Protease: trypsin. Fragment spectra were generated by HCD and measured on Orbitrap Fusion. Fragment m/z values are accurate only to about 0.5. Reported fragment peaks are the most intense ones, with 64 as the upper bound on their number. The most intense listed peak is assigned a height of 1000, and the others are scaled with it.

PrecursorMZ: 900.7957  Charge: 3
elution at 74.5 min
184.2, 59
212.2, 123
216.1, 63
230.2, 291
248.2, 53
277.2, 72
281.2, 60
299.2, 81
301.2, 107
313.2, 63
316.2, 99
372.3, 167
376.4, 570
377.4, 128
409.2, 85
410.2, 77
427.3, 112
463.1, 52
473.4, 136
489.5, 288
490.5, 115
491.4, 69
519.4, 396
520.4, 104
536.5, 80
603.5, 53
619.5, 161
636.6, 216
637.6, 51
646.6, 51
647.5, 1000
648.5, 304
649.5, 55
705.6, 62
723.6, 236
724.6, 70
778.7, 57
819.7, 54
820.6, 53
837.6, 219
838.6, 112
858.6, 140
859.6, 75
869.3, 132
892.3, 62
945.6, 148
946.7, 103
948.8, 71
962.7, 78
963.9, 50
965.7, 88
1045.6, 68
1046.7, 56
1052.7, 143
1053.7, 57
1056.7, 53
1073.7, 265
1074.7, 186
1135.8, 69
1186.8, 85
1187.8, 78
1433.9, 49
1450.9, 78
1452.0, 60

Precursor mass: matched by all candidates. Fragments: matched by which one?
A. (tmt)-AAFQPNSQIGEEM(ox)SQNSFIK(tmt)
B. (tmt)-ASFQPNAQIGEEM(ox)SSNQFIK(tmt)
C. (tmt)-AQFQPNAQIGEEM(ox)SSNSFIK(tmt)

Option: A; peptide: (tmt)-AAFQPNSQIGEEM(ox)SQNSFIK(tmt). b and y ions with a match: 15 for A, 9 for B and 7 for C.

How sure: 0.99
Annotated peaks:
647.5  b4
376.4  y1
519.4  b3
648.5  b4 iso1
489.5  y2
1073.7  b8
723.6  y4
837.6  y5
636.6  y3
1074.7  b8 iso1
372.3  b2
619.5  y3-NH3 or a4
945.6  b7
1052.7  y7
858.6  b6
473.4  b7++
377.4  y1 iso1
490.5  y2 iso1
838.6  y5 iso1
301.2  b1
520.4  b3 iso1
946.7  b7 iso1
965.7  y6
1186.8  b9
1187.8  b9 iso1
724.6  y4 iso1
1045.6  a8
705.6  y4-H2O
1053.7  y7 iso1
1056.7  b8-NH3
637.6  y3 iso1